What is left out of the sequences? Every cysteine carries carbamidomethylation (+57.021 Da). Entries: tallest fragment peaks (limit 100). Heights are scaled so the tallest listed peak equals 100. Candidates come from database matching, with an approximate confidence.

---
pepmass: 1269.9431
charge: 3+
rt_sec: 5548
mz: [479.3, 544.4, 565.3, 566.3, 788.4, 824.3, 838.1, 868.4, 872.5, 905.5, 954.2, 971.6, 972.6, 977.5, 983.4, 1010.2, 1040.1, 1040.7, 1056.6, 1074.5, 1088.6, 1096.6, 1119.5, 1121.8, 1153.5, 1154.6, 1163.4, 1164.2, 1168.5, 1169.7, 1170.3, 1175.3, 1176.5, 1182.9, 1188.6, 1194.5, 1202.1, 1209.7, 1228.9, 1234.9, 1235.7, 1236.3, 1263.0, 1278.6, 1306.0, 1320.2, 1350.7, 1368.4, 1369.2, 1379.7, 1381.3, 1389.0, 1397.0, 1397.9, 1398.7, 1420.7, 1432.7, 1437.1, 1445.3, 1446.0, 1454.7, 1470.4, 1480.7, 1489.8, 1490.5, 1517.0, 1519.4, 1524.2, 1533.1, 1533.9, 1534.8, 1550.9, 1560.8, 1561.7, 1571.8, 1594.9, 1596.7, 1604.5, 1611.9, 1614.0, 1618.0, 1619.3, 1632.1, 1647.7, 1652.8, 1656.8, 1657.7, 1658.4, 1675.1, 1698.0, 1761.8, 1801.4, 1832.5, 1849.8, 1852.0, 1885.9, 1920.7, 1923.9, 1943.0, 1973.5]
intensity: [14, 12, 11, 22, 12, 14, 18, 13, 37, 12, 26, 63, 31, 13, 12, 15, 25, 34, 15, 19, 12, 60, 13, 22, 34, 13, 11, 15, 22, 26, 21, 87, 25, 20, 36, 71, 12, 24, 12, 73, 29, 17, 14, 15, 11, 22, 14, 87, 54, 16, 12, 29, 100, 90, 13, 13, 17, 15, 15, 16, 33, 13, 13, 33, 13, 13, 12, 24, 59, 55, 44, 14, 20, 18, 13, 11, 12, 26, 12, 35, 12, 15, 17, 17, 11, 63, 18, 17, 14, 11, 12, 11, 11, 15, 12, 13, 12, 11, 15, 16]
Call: [Formyl]-SLGPNSCSANGPGLYLIHGPNLYCYSDVEKLNAAK, outside chance, 30%; else S[Formyl]LGPNSCSANGPGLYLIHGPNLYCYSDVEKLNAAK, outside chance, 5%
The peaks do not settle the modification site.
Peaks accounted for for the first candidate:
* 872.5 = y8
* 1074.5 = y10
* 1560.8 = y13
* 971.6 = y17²⁺
* 1040.1 = y18²⁺
* 1096.6 = y19²⁺
* 1234.9 = y21²⁺
* 1368.4 = y24²⁺
* 1397.0 = y25²⁺
* 1533.1 = y28²⁺
* 1656.8 = y30²⁺
* 1761.8 = y32²⁺
* 1175.3 = y32³⁺
* 1170.3 = b12
* 1923.9 = b19
* 1379.7 = y12-H2O
* 566.3 = b6-H2O
* 1153.5 = y20²⁺ or b12-NH3
* 1561.7 = y13 iso1

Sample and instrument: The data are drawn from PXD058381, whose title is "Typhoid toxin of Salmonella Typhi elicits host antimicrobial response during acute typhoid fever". The sample under study is from Homo sapiens. Plasma immunodepleted of 14 abundant proteins (MARS-14), acetone precipitated, S-Trap trypsin digestion; nanoLC (125 min gradient, C18) on Orbitrap Elite, label-free quantification with MaxQuant. The sample: material: blood plasma, immunodepleted of 14 abundant proteins. The peptides result from digestion with trypsin. Note that the data were acquired on LTQ Orbitrap Elite with CID fragmentation. Fragments were measured at unit resolution, so match them within 0.5 m/z.